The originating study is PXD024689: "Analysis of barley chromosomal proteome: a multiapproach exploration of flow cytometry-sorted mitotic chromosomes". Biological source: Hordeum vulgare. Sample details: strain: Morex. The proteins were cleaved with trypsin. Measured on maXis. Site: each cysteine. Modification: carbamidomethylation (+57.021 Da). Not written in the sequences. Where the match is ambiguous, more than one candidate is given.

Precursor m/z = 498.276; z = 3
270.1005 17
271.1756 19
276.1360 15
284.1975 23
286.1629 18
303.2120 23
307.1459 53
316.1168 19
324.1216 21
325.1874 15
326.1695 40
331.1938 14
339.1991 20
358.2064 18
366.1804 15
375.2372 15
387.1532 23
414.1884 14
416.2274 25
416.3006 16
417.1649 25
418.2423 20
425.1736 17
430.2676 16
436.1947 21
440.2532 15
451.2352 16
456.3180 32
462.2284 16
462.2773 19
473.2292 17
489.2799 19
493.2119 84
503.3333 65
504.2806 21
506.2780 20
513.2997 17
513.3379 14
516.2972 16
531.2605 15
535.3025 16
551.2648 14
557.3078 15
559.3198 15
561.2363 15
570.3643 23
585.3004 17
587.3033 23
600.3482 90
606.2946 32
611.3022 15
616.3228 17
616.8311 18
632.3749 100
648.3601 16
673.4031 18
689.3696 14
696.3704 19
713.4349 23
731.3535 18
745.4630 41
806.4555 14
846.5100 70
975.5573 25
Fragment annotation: 303.21: y2 | 416.30: y3 | 503.33: y4 | 632.37: y5 | 745.46: y6 | 846.51: y7 | 975.56: y8 | 616.83: y11^2+ | 276.14: int FAG | 316.12: int GEE | 387.15: int AGEE | 417.16: int GEET | 473.23: int EETL
Potential peptides:
1. LFAGEETLESLRK [confident, 99%]
Chemical formula: C66H109N17O22
Bonds covered: 8 of 12
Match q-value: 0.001
Taxon: Hordeum vulgare
Residues whose order the peaks leave open: L1-F2, A3-E5, R12-K13